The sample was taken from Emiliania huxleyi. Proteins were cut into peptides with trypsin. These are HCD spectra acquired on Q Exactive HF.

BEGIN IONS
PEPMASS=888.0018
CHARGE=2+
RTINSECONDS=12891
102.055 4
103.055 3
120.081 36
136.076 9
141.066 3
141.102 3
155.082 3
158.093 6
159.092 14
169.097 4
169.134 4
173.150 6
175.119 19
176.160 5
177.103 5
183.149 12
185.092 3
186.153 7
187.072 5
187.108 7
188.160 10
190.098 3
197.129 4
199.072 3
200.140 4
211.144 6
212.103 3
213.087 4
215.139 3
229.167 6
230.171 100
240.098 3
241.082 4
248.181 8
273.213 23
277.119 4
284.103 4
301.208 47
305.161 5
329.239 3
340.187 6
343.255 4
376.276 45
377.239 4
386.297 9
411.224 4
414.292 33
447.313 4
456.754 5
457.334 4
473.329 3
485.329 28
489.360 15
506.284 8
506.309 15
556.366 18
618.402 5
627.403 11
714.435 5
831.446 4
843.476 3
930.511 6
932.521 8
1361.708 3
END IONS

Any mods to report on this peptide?
Yes, it has a TMT 6/10/11-plex tag on the N-terminus.

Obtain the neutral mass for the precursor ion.
Computed: 1773.989 Da. Method: (m/z − 1.00728) × 2.

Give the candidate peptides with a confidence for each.
(tmt)-ALAAASESPIEALFR, 99%

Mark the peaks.
ion	m/z
cleaved tag	230.171
b1	301.208
imm F	120.081
b2	414.292
b3	485.329
a1	273.213
y1	175.119
b4	556.366
y4	506.309
internal PI-CO	183.149
b5	627.403
a2	386.297
y8	932.521
internal PIE	340.187
b8	930.511
y1-NH3	158.093
internal PI	211.144
y2-NH3	305.161
b6	714.435
a3	457.334
internal PIEA	411.224
imm E	102.055
y13	1361.708
b7	843.476
internal SP	185.092